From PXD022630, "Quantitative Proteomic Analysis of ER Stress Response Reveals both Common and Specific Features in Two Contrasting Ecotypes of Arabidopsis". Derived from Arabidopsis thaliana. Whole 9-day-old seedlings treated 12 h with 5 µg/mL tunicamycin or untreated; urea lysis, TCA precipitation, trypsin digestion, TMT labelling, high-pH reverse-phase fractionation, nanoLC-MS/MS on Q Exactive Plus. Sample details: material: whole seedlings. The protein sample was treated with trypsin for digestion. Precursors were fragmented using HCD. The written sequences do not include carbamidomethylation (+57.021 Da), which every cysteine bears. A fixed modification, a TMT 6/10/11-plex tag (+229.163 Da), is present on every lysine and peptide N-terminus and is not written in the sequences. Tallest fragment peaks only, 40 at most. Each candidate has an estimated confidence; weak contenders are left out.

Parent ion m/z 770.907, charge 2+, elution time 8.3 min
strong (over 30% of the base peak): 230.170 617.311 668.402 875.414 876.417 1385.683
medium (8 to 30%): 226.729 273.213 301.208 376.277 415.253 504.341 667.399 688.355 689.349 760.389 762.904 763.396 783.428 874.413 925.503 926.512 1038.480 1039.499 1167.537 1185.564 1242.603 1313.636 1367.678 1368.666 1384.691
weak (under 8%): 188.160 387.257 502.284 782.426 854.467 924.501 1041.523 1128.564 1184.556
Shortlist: {"ANSDAADYQK": "very likely, 90%"}
Explained intensity: 43%
Measured neutral mass: 1539.799 Da
Order taken from the database: none
Assigned peaks:
230.17	whole tag
617.31	b4
376.28	y1
667.40	y3
301.21	b1
874.41	b7
273.21	a1
415.25	b2
688.36	b5
504.34	y2
924.50	y6
387.26	a2
502.28	b3
782.43	y4